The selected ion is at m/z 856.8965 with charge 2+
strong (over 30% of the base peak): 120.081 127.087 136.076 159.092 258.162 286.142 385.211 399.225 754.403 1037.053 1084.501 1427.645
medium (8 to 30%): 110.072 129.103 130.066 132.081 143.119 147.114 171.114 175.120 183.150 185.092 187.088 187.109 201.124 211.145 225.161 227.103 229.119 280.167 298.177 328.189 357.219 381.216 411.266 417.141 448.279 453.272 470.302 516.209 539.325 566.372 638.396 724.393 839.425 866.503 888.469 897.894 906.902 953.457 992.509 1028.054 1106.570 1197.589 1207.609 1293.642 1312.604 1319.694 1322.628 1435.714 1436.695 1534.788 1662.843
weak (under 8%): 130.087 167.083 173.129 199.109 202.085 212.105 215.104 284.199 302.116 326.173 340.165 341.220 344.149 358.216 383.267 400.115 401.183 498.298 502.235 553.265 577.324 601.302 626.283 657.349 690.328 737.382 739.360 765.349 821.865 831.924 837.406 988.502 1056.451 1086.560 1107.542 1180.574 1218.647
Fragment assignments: {"147.114": "y1", "448.279": "y4", "577.324": "y5", "724.393": "y6", "839.425": "y7", "953.457": "y8", "1084.501": "y9", "1197.589": "y10", "1312.604": "y11", "1427.645": "y12", "401.183": "b3", "516.209": "b4", "129.103": "y1-H2O", "130.087": "y1-NH3", "1180.574": "y10-NH3", "258.162": "a2", "344.149": "internal DDI", "417.141": "internal WDD", "120.081": "Imm-F", "159.092": "Imm-W"}
Top candidate: VWDDIMNDFESTIK
P(correct): 0.99
Runners-up: none in contention
PTMs: none
Formula: C76H113N17O26S
Monoisotopic mass: 1711.7763 Da
Explained intensity: 24%
Bonds covered: 10 of 13
From protein: Protein SEY1 (SEY1, Q99287)
Location: 491-504
Organism: Saccharomyces cerevisiae
Observed mass: 1711.778 Da
Order not shown by the fragments: V1-W2, S11-I13

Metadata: Species of origin: Saccharomyces cerevisiae. Sample details: material: mitochondria; method: Orbitrap Exploris 480, DDA positive mode. Cleaved with trypsin.